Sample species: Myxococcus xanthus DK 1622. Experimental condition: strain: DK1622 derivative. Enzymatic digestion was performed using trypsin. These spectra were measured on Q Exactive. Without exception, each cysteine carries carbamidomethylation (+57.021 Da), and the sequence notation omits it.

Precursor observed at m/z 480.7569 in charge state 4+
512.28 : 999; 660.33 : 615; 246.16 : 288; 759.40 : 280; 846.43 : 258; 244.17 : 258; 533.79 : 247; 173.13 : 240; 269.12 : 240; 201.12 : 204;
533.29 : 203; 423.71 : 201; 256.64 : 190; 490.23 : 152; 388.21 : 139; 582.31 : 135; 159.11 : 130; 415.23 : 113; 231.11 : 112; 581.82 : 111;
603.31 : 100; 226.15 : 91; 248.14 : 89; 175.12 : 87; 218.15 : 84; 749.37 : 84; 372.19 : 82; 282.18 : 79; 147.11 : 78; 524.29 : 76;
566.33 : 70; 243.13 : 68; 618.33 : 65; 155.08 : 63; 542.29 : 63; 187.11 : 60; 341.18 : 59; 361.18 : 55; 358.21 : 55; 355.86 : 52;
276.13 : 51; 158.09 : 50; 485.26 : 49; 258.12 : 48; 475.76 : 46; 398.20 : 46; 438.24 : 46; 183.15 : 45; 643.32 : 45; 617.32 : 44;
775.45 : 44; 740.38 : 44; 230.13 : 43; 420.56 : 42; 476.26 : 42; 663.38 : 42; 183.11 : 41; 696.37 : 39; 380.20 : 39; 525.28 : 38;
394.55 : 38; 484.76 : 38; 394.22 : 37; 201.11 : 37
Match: QFLEKPKDPPPMPGNPK
Est. probability: 0.99
Alternatives: none in contention
Formula: C88H138N22O24S
Intensity explained: 48%
Bonds covered: 9 of 16
Species: Myxococcus xanthus
Order taken from the database: Q1-F2, L3-P9
Explained peaks: y_5 at 512.28; y_2 at 244.17; b_9-17^2+ at 533.79; internal-PGN at 269.12; b_9-18^2+ at 533.29; y_5^2+ at 256.64; b_10-17^2+ at 582.31; y_4 at 415.23; b_10-18^2+ at 581.82; y_2-18 at 226.15; a_2 at 248.14; b_3-17 at 372.19; y_1 at 147.11; internal-LE at 243.13; internal-PG at 155.08; b_9^2+ at 542.29; y_3-17 at 341.18; y_3 at 358.21; b_2 at 276.13; b_8-17^2+ at 485.26; b_2-18 at 258.12; y_4-17 at 398.20; internal-PKDP at 438.24; y_6 at 643.32; y_7 at 740.38; precursor-18^4+ at 476.26; b_10^3+ iso1 at 394.55; b_8-18^2+ at 484.76; b_10^3+ at 394.22
Apparently also in the isolation window: LSVGIEDAR (2+), giving y_1 at 175.12; b_2 at 201.12; y_2 at 246.16; y_3 at 361.18; y_4 at 490.23; y_5 at 603.31; y_6 at 660.33; y_7 at 759.40; y_8 at 846.43